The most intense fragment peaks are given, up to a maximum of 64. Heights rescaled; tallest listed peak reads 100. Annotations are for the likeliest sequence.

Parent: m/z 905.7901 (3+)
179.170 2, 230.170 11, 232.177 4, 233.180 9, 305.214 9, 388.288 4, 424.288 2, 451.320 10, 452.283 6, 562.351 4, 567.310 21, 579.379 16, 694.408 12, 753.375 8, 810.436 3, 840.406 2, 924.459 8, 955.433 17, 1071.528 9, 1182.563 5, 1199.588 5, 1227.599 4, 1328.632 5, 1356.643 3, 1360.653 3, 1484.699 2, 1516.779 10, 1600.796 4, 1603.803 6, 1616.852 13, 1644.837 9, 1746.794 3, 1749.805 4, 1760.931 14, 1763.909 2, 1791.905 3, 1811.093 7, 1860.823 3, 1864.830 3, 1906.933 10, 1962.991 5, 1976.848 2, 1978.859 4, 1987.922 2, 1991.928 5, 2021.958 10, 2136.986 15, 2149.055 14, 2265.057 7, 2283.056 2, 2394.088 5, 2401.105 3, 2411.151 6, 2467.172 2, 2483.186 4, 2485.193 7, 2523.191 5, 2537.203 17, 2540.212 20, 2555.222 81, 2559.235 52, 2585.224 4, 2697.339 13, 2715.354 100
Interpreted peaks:
  451.32 y1
  579.38 y2
  694.41 y3
  924.46 y5
  1071.53 y6
  1199.59 y7
  1328.63 y8
  1760.93 y9
  1962.99 y11
  2149.06 y13
  452.28 b1
  567.31 b2
  753.38 b4
  840.41 b5
  955.43 b6
  1516.78 b8
  1644.84 b9
  1791.91 b10
  1906.93 b11
  2021.96 b12
  2136.99 b13
  2265.06 b14
  562.35 y2-NH3
  1182.56 y7-NH3
  424.29 a1
  1616.85 a9
  1763.91 a10
  2715.35 prec
  305.21 tag ion
Interpretation: (tmtpro)-FDGESDK(tmtpro)EQFDDDQK(tmtpro) - confident, 99%
PTMs: a TMTpro tag on the N-terminus, a TMTpro tag on K7 and a TMTpro tag on K15
Precursor mass error: -0.3 ppm
Intensity explained: 53%
Cleavages seen: 13 of 14
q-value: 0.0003

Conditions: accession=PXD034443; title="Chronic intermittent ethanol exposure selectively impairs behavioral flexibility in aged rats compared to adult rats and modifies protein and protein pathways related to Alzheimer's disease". Species: Rattus norvegicus. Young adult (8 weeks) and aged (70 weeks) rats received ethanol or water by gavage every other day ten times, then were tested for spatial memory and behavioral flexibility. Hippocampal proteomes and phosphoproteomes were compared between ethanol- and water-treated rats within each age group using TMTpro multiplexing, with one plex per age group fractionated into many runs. Conditions of this sample: material: hippocampus; time: aged (70 weeks old at start); tmt mix: ethanol gavage and water gavage rats; fraction: 15. Digestion was done with trypsin. Data were collected on Q Exactive HF.